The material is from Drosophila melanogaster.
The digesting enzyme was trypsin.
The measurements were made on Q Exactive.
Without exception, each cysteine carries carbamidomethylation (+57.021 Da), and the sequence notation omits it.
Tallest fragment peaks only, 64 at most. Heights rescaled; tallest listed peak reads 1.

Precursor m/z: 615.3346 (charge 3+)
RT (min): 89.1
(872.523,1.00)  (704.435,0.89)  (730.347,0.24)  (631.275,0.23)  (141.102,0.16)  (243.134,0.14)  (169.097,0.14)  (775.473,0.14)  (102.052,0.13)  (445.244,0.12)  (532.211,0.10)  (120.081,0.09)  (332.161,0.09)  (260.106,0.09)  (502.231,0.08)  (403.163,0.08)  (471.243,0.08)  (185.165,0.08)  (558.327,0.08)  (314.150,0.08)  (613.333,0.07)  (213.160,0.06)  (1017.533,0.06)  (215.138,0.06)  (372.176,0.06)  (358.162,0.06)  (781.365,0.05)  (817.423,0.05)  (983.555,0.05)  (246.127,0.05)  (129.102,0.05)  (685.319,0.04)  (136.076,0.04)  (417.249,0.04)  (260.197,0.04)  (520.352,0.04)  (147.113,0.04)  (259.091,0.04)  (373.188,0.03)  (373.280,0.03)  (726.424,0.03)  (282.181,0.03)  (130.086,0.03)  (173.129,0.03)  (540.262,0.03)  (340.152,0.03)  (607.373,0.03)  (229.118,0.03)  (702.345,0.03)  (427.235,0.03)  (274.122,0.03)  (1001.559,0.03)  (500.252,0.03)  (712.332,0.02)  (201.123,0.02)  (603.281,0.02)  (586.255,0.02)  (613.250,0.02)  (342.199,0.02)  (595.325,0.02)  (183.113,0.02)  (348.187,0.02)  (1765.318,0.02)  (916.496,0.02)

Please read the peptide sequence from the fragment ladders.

Charge 3+ and m/z 615.3346 put the neutral mass of the precursor at 1842.982 Da.

y series, read from the C-terminus, starting from water plus a proton (19.018):
y1 147.113: +128.095 = K
y2 260.197: +113.084 = L/I
y3 373.280: +113.083 = L/I
y4 520.352: +147.072 = F
y5 607.373: +87.021 = S
y6 704.435: +97.062 = P
y7 775.473: +71.038 = A
y8 872.523: +97.050 = P
y9 1001.559: +129.036 = E
Between the last y ion and the whole peptide (MH+): 842.43 = a gap, left open

Here is the b series, read from the N-terminus and starting from a proton (1.007):
b2 260.106: +259.099 = a mass that would fit C(+57.02) + V, or M + Q
b3 373.188: +113.082 = L/I
b4 502.231: +129.043 = E
b5 631.275: +129.044 = E
b6 730.347: +99.072 = V

Across the two ladders, b 730.347 to the complement of y 1001.559: 113.09 = L/I

These singly charged ions give only part of the sequence: <259.099>LEEVLEPAPSFLLK. L = Leu or Ile.

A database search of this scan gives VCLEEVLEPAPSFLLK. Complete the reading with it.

VC[Carbamidomethyl] weighs 259.099, for the gap of 259.099.
Whole peptide: calculated 1842.980 Da, measured 1842.982.

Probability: 0.99
Explained peaks: 872.523 = y8, 704.435 = y6, 730.347 = b6, 631.275 = b5, 141.102 = internal PA-CO, 243.134 = internal LE, 169.097 = internal PA, 775.473 = y7, 445.244 = internal PSFL, 120.081 = immonium F, 332.161 = internal PSF, 260.106 = b2, 502.231 = b4, 403.163 = internal CLE, 471.243 = internal LEEV, 185.165 = internal VL-CO, 558.327 = internal PSFLL, 314.150 = internal PSF-H2O, 613.333 = internal PAPSFL, 213.160 = internal VL, 215.138 = internal LE-CO, 372.176 = internal LEE, 358.162 = internal EEV, 983.555 = y9-H2O, 246.127 = internal CL-CO, 129.102 = y1-H2O, 260.197 = y2, 520.352 = y4, 147.113 = y1, 259.091 = internal EE, 373.188 = b3, 373.280 = y3, 130.086 = y1-NH3, 340.152 = internal EEV-H2O, 607.373 = y5, 229.118 = internal EV, 702.345 = a6, 274.122 = internal CL, 1001.559 = y9, 500.252 = internal PAPSF, 712.332 = b6-H2O, 201.123 = internal EV-CO, 603.281 = a5